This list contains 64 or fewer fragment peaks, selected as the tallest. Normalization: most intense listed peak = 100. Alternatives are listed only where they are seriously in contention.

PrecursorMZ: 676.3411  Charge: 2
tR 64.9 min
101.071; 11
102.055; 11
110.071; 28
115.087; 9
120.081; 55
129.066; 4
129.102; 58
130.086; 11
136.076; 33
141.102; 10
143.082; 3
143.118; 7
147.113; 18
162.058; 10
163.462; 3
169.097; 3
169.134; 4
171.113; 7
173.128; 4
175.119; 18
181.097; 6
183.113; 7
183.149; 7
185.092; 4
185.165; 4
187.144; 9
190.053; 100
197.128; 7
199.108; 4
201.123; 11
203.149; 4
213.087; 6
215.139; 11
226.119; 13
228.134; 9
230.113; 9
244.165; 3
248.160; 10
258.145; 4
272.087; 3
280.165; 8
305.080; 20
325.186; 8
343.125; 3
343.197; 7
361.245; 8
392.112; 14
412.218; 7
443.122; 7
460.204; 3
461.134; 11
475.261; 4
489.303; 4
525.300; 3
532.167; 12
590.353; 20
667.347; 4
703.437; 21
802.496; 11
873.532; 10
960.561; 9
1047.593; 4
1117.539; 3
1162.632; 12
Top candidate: [+42.0106]-M[+15.9949]DSSAVITQITK, high
Modified residues: acetylation on the N-terminus and oxidation on M1; Chemical formula: C56H98N14O22S; Calculated mass: 1350.6701 Da; Precursor mass error: -1.8 ppm; Bond coverage: 11 of 11; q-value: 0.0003; Order taken from the database: none
Fragment ions: 101.071 (imm. Q); 129.102 (y1-H2O+); 130.086 (y1-NH3+); 143.118 (int AV-CO); 147.113 (y1+); 162.058 (a1+); 171.113 (int AV); 187.144 (int IT-CO); 190.053 (b1+); 197.128 (int IT-H2O); 215.139 (int IT); 230.113 (int TQ); 248.160 (y2+); 258.145 (int SAV); 305.080 (b2+); 325.186 (int ITQ-H2O); 343.197 (int ITQ); 361.245 (y3+); 392.112 (b3+); 461.134 (b4-H2O+); 489.303 (y4+); 532.167 (b5-H2O+); 590.353 (y5+); 667.347 (p-H2O++); 703.437 (y6+); 802.496 (y7+); 873.532 (y8+); 960.561 (y9+); 1047.593 (y10+); 1162.632 (y11+)

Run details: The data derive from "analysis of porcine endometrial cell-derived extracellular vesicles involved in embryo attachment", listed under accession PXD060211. The sample was taken from Sus scrofa domesticus. Experimental condition: strain: primary endometrial cells; material: extracellular vesicles from cell culture medium; medium: DMEM without fetal bovine serum. Proteins were subjected to digestion with trypsin. Spectra were acquired on Q Exactive.